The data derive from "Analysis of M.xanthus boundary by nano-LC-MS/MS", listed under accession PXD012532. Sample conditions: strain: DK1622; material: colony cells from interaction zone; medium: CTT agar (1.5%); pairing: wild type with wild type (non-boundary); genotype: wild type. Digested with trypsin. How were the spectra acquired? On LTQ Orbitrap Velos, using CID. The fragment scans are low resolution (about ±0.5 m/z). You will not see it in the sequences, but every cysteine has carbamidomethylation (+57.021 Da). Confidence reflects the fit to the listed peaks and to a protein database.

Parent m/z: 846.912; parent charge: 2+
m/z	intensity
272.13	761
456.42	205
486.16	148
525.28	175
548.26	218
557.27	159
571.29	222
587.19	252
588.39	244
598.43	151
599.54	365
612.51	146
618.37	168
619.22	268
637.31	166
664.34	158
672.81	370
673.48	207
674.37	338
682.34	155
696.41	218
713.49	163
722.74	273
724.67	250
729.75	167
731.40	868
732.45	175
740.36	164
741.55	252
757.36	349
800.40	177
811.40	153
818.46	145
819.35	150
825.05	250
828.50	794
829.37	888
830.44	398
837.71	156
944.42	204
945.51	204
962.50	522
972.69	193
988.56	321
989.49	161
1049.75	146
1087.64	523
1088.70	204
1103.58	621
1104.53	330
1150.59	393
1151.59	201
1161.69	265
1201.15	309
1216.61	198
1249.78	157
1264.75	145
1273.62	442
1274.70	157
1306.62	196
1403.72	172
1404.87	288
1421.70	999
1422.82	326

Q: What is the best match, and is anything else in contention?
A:
  GYNGTIDQIGSSIDPR: 99%

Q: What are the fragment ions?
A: b14 = 1421.70; y7 = 731.40; y2 = 272.13; y10 = 1087.64; b9 = 962.50; y6 = 674.37; b14 13C = 1422.82; b9-H2O = 944.42; y10 13C = 1088.70; b13 = 1306.62; y9 = 972.69; y7 13C = 732.45; b14-H2O = 1403.72; y15 2+ = 818.46

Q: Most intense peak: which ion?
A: m/z 1421.70 represents b14, namely the first 14 residues (GYNGTIDQIGSSID), charge 1+.

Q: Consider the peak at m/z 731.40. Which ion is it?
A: m/z 731.40, ion y7, the last 7 residues (GSSIDPR), charge 1+.

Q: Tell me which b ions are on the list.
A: b9, b13 and b14.

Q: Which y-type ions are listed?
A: y2, y6, y7, y9, y10 and y15.